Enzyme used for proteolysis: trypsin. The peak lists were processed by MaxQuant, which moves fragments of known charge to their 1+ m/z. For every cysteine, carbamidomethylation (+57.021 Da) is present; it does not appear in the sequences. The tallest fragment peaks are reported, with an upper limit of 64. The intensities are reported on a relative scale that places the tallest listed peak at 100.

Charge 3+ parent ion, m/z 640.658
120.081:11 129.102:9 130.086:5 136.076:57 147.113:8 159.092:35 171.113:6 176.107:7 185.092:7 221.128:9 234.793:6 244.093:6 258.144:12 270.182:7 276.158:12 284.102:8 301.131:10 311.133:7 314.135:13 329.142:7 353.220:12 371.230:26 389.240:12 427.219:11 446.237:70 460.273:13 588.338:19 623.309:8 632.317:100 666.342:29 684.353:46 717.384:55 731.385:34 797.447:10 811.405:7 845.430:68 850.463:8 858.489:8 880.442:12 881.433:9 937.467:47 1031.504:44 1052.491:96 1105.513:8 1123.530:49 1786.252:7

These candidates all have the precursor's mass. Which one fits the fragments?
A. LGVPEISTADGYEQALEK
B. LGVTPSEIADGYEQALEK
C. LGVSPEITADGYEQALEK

Select B (LGVTPSEIADGYEQALEK). b and y ions with a match: 13 for A, 15 for B and 13 for C.

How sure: 99%
Fragment ions: 147.113 y1+ | 276.158 y2+ | 389.240 y3+ | 460.273 y4+ | 588.338 y5+ | 717.384 y6+ | 880.442 y7+ | 937.467 y8+ | 1052.491 y9+ | 1123.530 y10+ | 171.113 b2+ | 270.182 b3+ | 371.230 b4+ | 684.353 b7+ | 797.447 b8+ | 129.102 y1-H2O+ | 130.086 y1-NH3+ | 258.144 y2-H2O+ | 1105.513 y10-H2O+ | 353.220 b4-H2O+ | 666.342 b7-H2O+ | 850.463 b9-H2O+ | 185.092 internal PS | 244.093 internal ADG | 314.135 internal PSE | 427.219 internal PSEI | 136.076 Imm-Y